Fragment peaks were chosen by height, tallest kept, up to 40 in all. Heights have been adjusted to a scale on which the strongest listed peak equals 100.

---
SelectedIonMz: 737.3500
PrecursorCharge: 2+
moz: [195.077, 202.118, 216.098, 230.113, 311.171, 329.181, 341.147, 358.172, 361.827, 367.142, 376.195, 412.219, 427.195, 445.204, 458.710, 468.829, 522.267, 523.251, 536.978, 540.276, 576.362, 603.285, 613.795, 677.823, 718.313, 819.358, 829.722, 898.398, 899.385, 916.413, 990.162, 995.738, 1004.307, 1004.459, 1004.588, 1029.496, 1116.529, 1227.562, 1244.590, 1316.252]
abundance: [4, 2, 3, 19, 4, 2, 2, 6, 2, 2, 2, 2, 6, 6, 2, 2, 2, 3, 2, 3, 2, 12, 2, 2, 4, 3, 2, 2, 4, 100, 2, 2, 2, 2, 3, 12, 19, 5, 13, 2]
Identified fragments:
  603.285 y5+
  718.313 y6+
  819.358 y7+
  916.413 y8+
  458.710 y8++
  1029.496 y9+
  1116.529 y10+
  1244.590 y11+
  230.113 b2+
  358.172 b3+
  445.204 b4+
  898.398 y8-H2O+
  899.385 y8-NH3+
  1227.562 y11-NH3+
  613.795 y11-H2O++
  677.823 y12-H2O++
  341.147 b3-NH3+
  427.195 b4-H2O+
  540.276 b5-H2O+
  202.118 a2+
  216.098 int. QS
  311.171 int. QSL-H2O
  329.181 int. QSL
Best match: TQQSLPTDAQNDR
ID confidence: 0.99
Precursor error: -0.1 ppm
Share of listed intensity explained: 86%
Bonds covered: 7 of 12
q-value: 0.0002
Protein: Anaphase-promoting complex subunit CDC16 (CDC16, P09798)
Precursor neutral mass: 1472.685 Da

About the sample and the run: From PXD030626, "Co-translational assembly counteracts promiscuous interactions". The sample is from Saccharomyces cerevisiae. Conditions of this sample: material: affinity pull-down eluate. The digestion used trypsin. Which instrument? Orbitrap Fusion Lumos. Processing: isotope clusters collapsed and converted to charge 1; other peaks left as measured.